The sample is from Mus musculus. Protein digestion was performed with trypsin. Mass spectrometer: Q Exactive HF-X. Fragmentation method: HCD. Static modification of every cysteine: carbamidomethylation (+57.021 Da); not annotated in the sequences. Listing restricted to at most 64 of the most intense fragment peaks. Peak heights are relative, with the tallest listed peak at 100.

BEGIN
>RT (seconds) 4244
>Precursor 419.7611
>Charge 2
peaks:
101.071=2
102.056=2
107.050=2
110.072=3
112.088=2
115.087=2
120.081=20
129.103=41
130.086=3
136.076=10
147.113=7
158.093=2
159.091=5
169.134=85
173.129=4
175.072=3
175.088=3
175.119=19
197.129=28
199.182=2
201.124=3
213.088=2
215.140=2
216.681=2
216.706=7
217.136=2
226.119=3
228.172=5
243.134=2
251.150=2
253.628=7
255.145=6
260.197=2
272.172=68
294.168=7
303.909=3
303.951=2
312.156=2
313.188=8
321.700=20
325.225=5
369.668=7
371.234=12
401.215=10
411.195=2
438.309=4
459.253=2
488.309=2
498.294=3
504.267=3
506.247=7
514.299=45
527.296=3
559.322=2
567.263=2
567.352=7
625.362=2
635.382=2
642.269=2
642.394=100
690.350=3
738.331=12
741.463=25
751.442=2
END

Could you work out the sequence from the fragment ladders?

Precursor: m/z 419.7611; charge: 2+; neutral mass: 837.508 Da.

From the C-terminus, the y series, with water plus one proton (19.018) as its origin:
y1 175.119: +156.101 = R
y2 272.172: +97.053 = P
y3 401.215: +129.043 = E
y4 514.299: +113.084 = L/I
y5 642.394: +128.095 = K
y6 741.463: +99.069 = V
What remains between the final y ion and the whole peptide (MH+)? 97.05 = P

b series, reading in from the N-terminus, initial value a proton (1.007):
b2 197.129: +196.122 = a gap that fits P + V (order open)
b3 325.225: +128.096 = K
b4 438.309: +113.084 = L/I
b5 567.352: +129.043 = E
Mass difference, last b ion to MH+ minus H2O: 253.15 = a gap that fits P + R (order open)

The peptide matched here is PVKLEPR; its mass is calculated as 837.507 Da. Caveat: nothing in these steps tells L from I.

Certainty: almost certain, 99%
Matched peaks: y1 at 175.119, y2 at 272.172, y3 at 401.215, y4 at 514.299, y5 at 642.394, y5 2+ at 321.700, y6 at 741.463, y6 2+ at 371.234, b2 at 197.129, b3 at 325.225, b4 at 438.309, b5 at 567.352, y1-NH3 at 158.093, y2-NH3 at 255.145, y5-NH3 at 625.362, y5-NH3 2+ at 313.188, a2 at 169.134, int. LE-CO at 215.140, int. VK at 228.172, int. LE at 243.134, immonium E at 102.056, immonium R-NH3 at 112.088